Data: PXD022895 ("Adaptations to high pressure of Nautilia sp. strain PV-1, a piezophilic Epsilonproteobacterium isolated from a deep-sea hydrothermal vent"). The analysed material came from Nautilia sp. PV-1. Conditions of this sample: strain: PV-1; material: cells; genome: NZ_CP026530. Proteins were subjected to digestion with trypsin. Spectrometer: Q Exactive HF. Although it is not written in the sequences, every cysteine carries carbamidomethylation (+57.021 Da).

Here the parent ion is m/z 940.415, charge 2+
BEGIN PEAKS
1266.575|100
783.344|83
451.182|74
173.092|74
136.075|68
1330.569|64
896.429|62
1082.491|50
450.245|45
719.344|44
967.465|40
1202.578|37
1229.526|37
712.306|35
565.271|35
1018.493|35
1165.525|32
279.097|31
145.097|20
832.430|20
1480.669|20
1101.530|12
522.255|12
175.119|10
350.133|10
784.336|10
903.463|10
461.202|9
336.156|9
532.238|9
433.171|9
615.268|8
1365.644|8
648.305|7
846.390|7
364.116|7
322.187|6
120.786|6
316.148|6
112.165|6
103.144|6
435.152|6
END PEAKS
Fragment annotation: [(136.075, "Y immonium"), (145.097, "a2"), (173.092, "b2"), (175.119, "y1"), (279.097, "int(YD)"), (316.148, "int(DVT)"), (322.187, "y2"), (336.156, "b3"), (350.133, "int(AYD)"), (364.116, "int(TM(ox)D)"), (433.171, "b4-H2O"), (435.152, "int(TM(ox)DA)"), (450.245, "y3"), (451.182, "b4"), (532.238, "b5-H2O"), (565.271, "y4"), (615.268, "y10++"), (648.305, "y5-CH4SO"), (712.306, "y5"), (719.344, "y6-CH4SO"), (783.344, "y6"), (832.430, "y7-CH4SO"), (896.429, "y7"), (903.463, "y8-CH4SO"), (967.465, "y8"), (1018.493, "y9-CH4SO"), (1082.491, "y9"), (1165.525, "y10-CH4SO"), (1229.526, "y10"), (1266.575, "y11-CH4SO"), (1330.569, "y11"), (1365.644, "y12-CH4SO"), (1480.669, "y13-CH4SO")]
What it could be:
1. TAYDVTM(ox)DALAM(ox)DQFR (99%)
PTMs: oxidation on M7 and oxidation on M12
Monoisotopic mass: 1878.8128 Da
Matched intensity: 91%
Bonds covered: 14 of 15
Order not shown by the fragments: T1-A2